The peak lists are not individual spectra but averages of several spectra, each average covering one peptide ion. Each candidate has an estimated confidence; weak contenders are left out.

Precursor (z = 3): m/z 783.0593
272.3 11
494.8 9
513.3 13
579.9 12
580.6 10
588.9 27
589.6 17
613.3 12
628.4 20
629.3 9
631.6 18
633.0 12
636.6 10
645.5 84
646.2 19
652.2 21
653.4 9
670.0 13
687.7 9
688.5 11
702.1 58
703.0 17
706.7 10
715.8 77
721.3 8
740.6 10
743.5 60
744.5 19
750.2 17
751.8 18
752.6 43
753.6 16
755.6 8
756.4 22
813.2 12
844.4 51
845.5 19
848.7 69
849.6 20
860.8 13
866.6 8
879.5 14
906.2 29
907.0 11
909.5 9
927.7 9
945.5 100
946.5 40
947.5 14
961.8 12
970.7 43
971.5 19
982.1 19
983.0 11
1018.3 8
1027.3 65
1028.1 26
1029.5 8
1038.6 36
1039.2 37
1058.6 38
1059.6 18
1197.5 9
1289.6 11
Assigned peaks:
| m/z | ion |
|---|---|
| 945.5 | y8 |
| 645.5 | b11(2+) |
| 848.7 | y15(2+) |
| 1027.3 | y18(2+) |
| 743.5 | y6 |
| 702.1 | b12(2+) |
| 844.4 | y7 |
| 970.7 | y17(2+) |
| 752.6 | b13(2+) |
| 946.5 | y8 M+1 |
| 1058.6 | y9 |
| 1038.6 | b18(2+) |
| 906.2 | y16(2+) |
| 588.9 | b10(2+) |
| 652.2 | b5 |
| 628.4 | y5 |
| 845.5 | y7 M+1 |
| 982.1 | b17(2+) |
| 744.5 | y6 M+1 |
| 1059.6 | y9 M+1 |
| 879.5 | b7 |
| 513.3 | y4 |
| 860.8 | b15(2+) |
| 813.2 | y14(2+) |
| 579.9 | b10-H2O(2+) |
| 272.3 | y2 |
| 1289.6 | b11 |
| 629.3 | y5 M+1 |
| 1029.5 | b18-H2O(2+) |
Peptide call: M[Oxidation]M[Oxidation]LEDARPSLLITTDDQLPR [99%]
PTMs: oxidation on M1 and oxidation on M2 | Chemical formula: C98H167N27O35S2 | Theoretical neutral mass: 2346.1559 Da | Share of listed intensity explained: 64% | From protein: Enterobactin synthase component F (entF, P11454)

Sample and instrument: Organism(s): Escherichia coli. How were the ions fragmented? By CID. Low-resolution MS/MS; allow 0.5 m/z on fragment masses.